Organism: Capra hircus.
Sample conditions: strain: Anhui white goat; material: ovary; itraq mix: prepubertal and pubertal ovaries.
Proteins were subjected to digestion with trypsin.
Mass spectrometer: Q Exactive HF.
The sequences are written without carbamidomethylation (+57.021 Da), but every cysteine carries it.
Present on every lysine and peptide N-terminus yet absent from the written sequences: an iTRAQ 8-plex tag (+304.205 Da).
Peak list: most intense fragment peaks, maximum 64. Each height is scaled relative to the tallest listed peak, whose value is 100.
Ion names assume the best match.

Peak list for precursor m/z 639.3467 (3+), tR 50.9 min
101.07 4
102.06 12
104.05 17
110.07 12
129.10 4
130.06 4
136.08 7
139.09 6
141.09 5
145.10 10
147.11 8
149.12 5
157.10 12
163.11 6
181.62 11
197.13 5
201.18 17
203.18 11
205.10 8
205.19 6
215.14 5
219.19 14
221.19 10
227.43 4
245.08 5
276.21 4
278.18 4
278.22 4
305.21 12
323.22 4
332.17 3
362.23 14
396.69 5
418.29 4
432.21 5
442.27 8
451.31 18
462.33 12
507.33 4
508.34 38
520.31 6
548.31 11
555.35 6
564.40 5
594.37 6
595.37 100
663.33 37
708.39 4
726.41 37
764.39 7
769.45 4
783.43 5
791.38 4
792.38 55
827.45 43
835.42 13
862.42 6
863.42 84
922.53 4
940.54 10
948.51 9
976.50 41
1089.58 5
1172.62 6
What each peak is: no ion series assigned
Ranked matches: none found
Observed mass: 1915.018 Da